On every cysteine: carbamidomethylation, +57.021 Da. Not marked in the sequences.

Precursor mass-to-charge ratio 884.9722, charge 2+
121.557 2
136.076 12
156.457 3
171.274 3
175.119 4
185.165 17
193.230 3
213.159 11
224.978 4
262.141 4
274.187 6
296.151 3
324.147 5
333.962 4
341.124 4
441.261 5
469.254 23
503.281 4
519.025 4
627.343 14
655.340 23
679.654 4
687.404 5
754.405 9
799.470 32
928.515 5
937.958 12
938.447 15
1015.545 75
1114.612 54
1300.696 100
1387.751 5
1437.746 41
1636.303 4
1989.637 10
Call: AFIHWVSEPVTVEVR
How sure: very strong
Other candidates: none in contention
Formula: C83H125N21O22
Calculated mass: 1767.9308 Da
Error: -0.5 ppm
Matched intensity: 75%
Bonds covered: 8 of 14
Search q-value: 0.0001
Precursor neutral mass: 1767.930 Da
Order not shown by the fragments: A1-I3, P9-E13
Labelled peaks: y1 +R at 175.119 | y2 +V at 274.187 | y7 at 799.470 | y8 +E at 928.515 | y9 +S at 1015.545 | y10 +V at 1114.612 | y11 +W at 1300.696 | y12 +H at 1437.746 | b4 at 469.254 | b5 +W at 655.340 | b6 +V at 754.405 | a4 at 441.261 | a5 at 627.343 | HW-CO internal at 296.151 | HW internal at 324.147

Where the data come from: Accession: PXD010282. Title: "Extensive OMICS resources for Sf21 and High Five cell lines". Species listed for the study: Spodoptera frugiperda and Trichoplusia ni. Conditions of this sample: strain: High Five; material: cells; extract: tryptic peptides, high pH reversed-phase prefractionated; method: MaxQuant Andromeda peak list, HCD FTMS. The digesting enzyme was trypsin. Processing: isotope clusters collapsed and converted to charge 1; other peaks left as measured.